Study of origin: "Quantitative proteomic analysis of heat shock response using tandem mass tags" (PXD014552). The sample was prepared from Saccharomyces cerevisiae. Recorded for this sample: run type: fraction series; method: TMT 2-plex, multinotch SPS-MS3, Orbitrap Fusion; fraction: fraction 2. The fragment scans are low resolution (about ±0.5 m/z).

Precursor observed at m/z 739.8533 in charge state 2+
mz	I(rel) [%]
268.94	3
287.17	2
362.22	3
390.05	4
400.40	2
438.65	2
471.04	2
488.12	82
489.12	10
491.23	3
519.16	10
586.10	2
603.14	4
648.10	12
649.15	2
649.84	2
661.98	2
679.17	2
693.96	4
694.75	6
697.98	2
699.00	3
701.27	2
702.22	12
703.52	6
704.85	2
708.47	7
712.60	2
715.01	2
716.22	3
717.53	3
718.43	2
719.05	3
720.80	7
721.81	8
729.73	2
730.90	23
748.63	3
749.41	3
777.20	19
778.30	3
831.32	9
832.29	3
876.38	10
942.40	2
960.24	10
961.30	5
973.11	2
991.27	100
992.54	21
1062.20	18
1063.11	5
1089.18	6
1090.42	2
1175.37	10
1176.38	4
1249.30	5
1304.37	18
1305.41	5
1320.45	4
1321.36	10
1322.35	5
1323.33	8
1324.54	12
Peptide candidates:
1. (tmt)-C(cam)EEEVDAIER - 99%
Molecular formula: C57[13C]4H100N15[15N]O24S
Theoretical neutral mass: 1477.6922 Da
Error: -0.1 ppm
From protein: Vacuolar protein sorting-associated protein 75 (VPS75, P53853)
Measured neutral mass: 1477.692 Da
Residues whose order the peaks leave open: none
Identified fragments: 362.22 [a1+], 390.05 [b1+], 471.04 [y4-NH3+], 488.12 [y4+], 489.12 [y4+ 13C], 491.23 [a2+], 519.16 [b2+], 603.14 [y5+], 648.10 [b3+], 649.15 [b3+ 13C], 702.22 [y6+], 730.90 [parent-H2O++], 777.20 [b4+], 778.30 [b4+ 13C], 831.32 [y7+], 832.29 [y7+ 13C], 876.38 [b5+], 960.24 [y8+], 961.30 [y8+ 13C], 973.11 [b6-H2O+], 991.27 [b6+], 1062.20 [b7+], 1063.11 [b7+ 13C], 1175.37 [b8+], 1176.38 [b8+ 13C], 1304.37 [b9+], 1305.41 [b9+ 13C]